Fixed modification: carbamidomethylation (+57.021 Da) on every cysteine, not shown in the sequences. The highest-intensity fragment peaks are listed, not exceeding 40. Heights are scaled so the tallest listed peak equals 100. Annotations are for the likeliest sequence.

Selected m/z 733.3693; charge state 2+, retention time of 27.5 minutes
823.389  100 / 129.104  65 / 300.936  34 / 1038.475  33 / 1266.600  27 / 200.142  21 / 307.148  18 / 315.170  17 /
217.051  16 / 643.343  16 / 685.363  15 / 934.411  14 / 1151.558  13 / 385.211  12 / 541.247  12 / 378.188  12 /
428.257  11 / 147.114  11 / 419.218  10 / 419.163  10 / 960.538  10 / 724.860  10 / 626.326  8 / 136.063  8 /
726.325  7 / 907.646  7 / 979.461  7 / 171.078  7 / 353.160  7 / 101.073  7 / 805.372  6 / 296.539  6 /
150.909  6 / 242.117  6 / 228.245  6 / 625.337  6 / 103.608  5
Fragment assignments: y_1 +K at 147.11, y_2 +C at 307.15, y_3 +A at 378.19, y_4 +Y at 541.25, y_6 +GQ at 726.33, y_7 +P at 823.39, y_9 +SQ at 1038.48, y_10 +L at 1151.56, y_11 +D at 1266.60, b_2 +AK at 200.14, b_3 +D at 315.17, b_4 +L at 428.26, b_6 +SQ at 643.34, y_1-H2O at 129.10, y_8-NH3 at 934.41, b_6-H2O at 625.34, b_6-NH3 at 626.33, prec-NH3²⁺ at 724.86, Q immonium at 101.07
Candidate: AKDLSQPGQYACK
Chance of being right: 99%
Chemical formula: C62H100N18O21S | Monoisotopic mass: 1464.7031 Da | Precursor mass error: +14.3 ppm | Share of listed intensity explained: 69% | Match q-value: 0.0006 | From protein: Phosphate propanoyltransferase (BTBSAS_20037, A0A1D2KHY3) | Position in protein: 51-63

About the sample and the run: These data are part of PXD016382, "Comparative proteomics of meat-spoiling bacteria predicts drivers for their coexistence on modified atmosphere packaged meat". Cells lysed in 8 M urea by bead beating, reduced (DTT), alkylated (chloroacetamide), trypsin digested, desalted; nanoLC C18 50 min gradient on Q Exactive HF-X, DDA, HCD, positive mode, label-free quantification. Sample details: material: bacterial cells; medium: meat simulation medium; time: exponential growth phase. The digesting enzyme was trypsin. The mass spectrometer used was Q Exactive HF-X, with HCD as the fragmentation method.